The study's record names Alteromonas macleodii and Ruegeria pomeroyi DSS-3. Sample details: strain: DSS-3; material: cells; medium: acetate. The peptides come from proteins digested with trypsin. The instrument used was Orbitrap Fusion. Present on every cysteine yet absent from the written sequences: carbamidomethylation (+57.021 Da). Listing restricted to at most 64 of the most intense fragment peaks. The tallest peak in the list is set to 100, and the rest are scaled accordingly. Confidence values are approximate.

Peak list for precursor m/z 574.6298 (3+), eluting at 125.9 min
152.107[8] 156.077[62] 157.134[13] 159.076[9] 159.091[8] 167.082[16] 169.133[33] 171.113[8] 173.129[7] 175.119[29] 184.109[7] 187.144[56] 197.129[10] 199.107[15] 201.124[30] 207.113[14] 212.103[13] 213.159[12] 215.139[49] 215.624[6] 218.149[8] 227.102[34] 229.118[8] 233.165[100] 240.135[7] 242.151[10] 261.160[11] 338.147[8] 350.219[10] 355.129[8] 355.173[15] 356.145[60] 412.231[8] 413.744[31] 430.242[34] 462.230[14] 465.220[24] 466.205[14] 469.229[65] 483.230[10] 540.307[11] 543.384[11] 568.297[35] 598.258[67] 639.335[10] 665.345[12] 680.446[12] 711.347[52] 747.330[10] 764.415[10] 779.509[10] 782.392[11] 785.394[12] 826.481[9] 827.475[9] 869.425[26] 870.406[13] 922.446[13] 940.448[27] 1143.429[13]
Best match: LTPEELVASALDQQAH (confidence 99%)
Mass error: +2.5 ppm
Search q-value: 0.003
Protein: Methylmalonyl-CoA mutase (SPO0368, Q5LXF8)
Residues: 570-585
Protein's organism: Ruegeria pomeroyi
Neutral mass: 1720.868 Da
Cleavage: one end was not made by the enzyme
Stretches of unproven order: L1-T2, P3-V7, Q14-A15
Peak assignments:
- y1, 156.077
- y3, 355.173
- y4, 483.230
- y5, 598.258
- y6, 711.347
- y7, 782.392
- y8, 869.425
- y9, 940.448
- b2, 215.139
- y3-NH3, 338.147
- y4-H2O, 465.220
- y4-NH3, 466.205
- y9-H2O, 922.446
- y11-NH3 2+, 568.297
- b2-H2O, 197.129
- b6-H2O, 665.345
- b7-H2O, 764.415
- a2, 187.144
- internal PEE, 356.145
- internal PEEL, 469.229
- internal PEELVA, 639.335